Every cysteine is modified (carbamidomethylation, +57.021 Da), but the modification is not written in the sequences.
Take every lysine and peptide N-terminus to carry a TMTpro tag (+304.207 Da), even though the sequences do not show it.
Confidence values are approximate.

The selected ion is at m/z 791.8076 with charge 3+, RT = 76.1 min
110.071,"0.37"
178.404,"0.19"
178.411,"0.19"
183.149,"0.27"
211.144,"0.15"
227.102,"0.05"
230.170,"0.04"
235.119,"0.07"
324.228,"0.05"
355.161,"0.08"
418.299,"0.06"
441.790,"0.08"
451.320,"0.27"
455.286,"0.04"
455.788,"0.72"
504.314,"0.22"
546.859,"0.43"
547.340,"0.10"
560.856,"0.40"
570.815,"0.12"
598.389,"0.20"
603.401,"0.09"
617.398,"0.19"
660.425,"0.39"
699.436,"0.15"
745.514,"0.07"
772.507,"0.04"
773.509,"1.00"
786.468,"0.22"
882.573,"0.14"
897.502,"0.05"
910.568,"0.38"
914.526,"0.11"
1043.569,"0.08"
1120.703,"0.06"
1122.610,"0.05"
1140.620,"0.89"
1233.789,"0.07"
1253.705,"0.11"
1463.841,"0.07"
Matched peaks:
451.320	y1 +K
598.389	y2 +F
699.436	y3 +T
786.468	y4 +S
914.526	y5 +Q
1043.569	y6 +E
1140.620	y7 +P
570.815	y7++
1253.705	y8 +I
1463.841	y10 +PI
418.299	b1 +L
547.340	b2 +E
660.425	b3 +L
773.509	b4 +L
910.568	b5 +H
455.788	b5++
504.314	b6++ +P
1120.703	b7 +I
560.856	b7++
1233.789	b8 +I
617.398	b8++
897.502	y5-NH3
1122.610	y7-H2O
745.514	a4
882.573	a5
183.149	int. PI-CO
211.144	int. PI
227.102	int. PE
235.119	int. HP
324.228	int. PII
355.161	int. PEQ
110.071	imm H
Best candidate: LELLHPIIPEQSTFK (confidence 99%)
Modifications: only the fixed ones | Theoretical neutral mass: 2372.3965 Da | Error: +1.9 ppm | Backbone bonds with an ion: 14 of 14 | Protein match: Protein SGT1 homolog (SUGT1, Q9Y2Z0) | Position in protein: 222-236

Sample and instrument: The analysed material came from Homo sapiens. Cleavage enzyme: trypsin. For these measurements the instrument was Orbitrap Fusion Lumos and fragmentation was done by HCD.